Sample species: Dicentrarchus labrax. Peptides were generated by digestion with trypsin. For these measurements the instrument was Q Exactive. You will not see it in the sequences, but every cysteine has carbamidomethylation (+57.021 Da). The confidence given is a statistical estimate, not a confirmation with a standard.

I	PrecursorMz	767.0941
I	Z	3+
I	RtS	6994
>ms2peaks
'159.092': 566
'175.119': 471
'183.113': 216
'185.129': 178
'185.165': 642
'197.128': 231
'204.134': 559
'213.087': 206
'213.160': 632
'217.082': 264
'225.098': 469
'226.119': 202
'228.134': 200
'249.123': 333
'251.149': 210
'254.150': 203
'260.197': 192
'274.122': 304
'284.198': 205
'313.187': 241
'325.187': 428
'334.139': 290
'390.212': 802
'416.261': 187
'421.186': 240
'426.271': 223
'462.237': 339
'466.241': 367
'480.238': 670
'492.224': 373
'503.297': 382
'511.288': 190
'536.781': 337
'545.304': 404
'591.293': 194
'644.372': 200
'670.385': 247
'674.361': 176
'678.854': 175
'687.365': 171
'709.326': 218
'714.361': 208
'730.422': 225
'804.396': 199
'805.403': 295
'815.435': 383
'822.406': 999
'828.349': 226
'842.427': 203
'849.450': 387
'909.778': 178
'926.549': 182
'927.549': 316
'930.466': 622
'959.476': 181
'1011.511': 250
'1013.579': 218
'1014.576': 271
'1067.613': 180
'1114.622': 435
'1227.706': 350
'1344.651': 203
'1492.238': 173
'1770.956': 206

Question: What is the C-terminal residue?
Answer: Lysine (K).

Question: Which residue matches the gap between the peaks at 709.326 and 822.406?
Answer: Difference 113.080, in line with leucine or isoleucine (L/I) (residue mass 113.084).

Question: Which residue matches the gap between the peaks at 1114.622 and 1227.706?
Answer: The gap is 113.084, which matches leucine or isoleucine (L/I), residue mass 113.084.

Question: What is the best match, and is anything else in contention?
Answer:
1. HSLQENLHLITSPVQVIWGK - secure, 99%

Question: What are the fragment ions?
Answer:
  204.134 y(2)
  390.212 y(3)
  503.297 y(4)
  730.422 y(6)
  926.549 y(8)
  1013.579 y(9)
  1114.622 y(10)
  1227.706 y(11)
  225.098 b(2)
  466.241 b(4)
  709.326 b(6)
  822.406 b(7)
  959.476 b(8)
  480.238 b(8)^2
  536.781 b(9)^2
  687.365 b(12)^2
  849.450 b(15)^2
  804.396 b(7)-18
  678.854 b(12)-17^2
  325.187 PVQ internal
  159.092 immonium W
  1014.576 y(9) isotope
Further peaks fit a co-eluting peptide: LAQCLQQIGDELDGNVELQR/3 at m/z 767.05, with y(1) 175.119, b(2) 185.129, b(3) 313.187, y(3) 416.261, y(4) 545.304, y(5) 644.372, b(6) 714.361, y(7) 815.435, y(8) 930.466